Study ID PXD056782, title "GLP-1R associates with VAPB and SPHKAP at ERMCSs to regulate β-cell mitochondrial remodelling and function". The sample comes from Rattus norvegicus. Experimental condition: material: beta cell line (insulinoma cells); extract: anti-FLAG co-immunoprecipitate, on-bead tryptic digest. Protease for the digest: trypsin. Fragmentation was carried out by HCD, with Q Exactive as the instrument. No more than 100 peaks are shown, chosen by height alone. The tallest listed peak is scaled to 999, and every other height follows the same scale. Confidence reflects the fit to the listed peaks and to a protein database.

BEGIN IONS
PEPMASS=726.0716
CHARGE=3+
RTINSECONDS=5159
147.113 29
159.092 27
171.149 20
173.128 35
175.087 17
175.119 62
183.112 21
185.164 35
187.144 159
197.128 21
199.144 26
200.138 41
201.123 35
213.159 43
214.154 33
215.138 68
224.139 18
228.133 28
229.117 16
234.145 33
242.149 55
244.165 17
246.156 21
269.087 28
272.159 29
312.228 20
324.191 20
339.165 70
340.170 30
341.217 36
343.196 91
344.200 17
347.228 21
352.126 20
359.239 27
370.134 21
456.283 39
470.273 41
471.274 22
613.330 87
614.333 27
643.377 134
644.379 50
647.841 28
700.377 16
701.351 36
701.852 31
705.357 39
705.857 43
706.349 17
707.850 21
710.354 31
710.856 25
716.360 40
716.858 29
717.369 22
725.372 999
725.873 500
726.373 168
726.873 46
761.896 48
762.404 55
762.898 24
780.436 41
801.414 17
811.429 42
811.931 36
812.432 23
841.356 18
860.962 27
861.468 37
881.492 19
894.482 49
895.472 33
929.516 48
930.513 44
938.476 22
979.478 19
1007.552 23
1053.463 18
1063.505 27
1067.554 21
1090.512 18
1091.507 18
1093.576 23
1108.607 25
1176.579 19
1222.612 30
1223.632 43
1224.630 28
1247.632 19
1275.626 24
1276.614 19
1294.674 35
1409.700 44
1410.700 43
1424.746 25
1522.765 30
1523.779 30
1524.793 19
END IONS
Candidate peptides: {"TLQLVVLDADTINHPAQLSK": "99%"}
PTMs: none
Formula: C96H162N26O31
Explained intensity: 30%
Cleavages seen: 16 of 19
Observed mass: 2175.193 Da
Order not shown by the fragments: T1-L2, P15-Q17
Matched peaks: y1 = 147.113 | a2 = 187.144 | b2-18 = 197.128 | b2 = 215.138 | y2 = 234.145 | LVV internal = 312.228 | QLV internal = 341.217 | b3 = 343.196 | b3+i = 344.200 | y3 = 347.228 | b4 = 456.283 | y6 = 643.377 | y6+i = 644.379 | y12^2 = 647.841 | y13^2 = 705.357 | y13^2+i = 705.857 | y14^2 = 761.896 | y14^2+i = 762.404 | y7 = 780.436 | y15^2 = 811.429 | y15^2+i = 811.931 | y15^2+2i = 812.432 | y16^2 = 860.962 | y16^2+i = 861.468 | y8 = 894.482 | y9 = 1007.552 | y10 = 1108.607 | y11 = 1223.632 | y11+i = 1224.630 | y12 = 1294.674 | y13 = 1409.700 | y13+i = 1410.700 | y14 = 1522.765 | y14+i = 1523.779 | y14+2i = 1524.793